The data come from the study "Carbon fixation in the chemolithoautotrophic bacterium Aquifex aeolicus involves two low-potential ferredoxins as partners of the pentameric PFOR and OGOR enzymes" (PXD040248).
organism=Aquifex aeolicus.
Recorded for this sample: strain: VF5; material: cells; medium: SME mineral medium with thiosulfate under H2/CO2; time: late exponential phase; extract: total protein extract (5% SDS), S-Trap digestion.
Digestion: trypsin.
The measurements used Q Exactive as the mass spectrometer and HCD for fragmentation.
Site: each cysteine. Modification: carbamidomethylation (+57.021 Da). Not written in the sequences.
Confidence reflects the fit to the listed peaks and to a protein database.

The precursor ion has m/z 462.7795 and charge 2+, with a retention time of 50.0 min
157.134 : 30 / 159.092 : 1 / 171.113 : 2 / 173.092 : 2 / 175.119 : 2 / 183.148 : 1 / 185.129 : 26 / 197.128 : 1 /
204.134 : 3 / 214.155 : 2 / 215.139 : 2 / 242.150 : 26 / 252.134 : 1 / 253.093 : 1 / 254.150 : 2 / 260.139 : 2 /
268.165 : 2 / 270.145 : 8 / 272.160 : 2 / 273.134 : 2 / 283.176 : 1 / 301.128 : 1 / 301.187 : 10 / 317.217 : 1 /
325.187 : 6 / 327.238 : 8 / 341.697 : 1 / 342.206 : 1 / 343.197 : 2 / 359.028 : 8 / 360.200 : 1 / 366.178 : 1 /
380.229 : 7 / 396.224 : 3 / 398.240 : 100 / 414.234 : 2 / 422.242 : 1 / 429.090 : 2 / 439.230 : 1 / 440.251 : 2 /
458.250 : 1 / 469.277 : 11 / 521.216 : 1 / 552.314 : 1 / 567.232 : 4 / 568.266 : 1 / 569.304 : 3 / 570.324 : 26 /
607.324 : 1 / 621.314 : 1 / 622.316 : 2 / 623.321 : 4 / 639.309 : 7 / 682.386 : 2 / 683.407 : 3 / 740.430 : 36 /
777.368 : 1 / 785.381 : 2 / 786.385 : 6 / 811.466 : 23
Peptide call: IAGITAPPGK
Probability correct: 0.99
Next best: none
Modified residues: none; Protein's organism: Aquifex aeolicus
Ions assigned: {"y4": 398.240, "y8": 740.430, "a2": 157.134, "b2": 185.129, "b3": 242.150, "y6": 570.324, "y9": 811.466, "y5": 469.277, "y3": 301.187, "internal-TAP": 270.145, "y4-H2O": 380.229, "y7": 683.407, "y2": 204.134, "internal-GIT": 272.160, "internal-AGIT": 343.197, "internal-GIT-H2O": 254.150, "internal-IT": 215.139, "a3": 214.155, "internal-GI": 171.113, "internal-TA": 173.092, "y3-H2O": 283.176, "internal-IT-H2O": 197.128, "y7 2+": 342.206, "internal-PPG": 252.134, "y6-H2O": 552.314}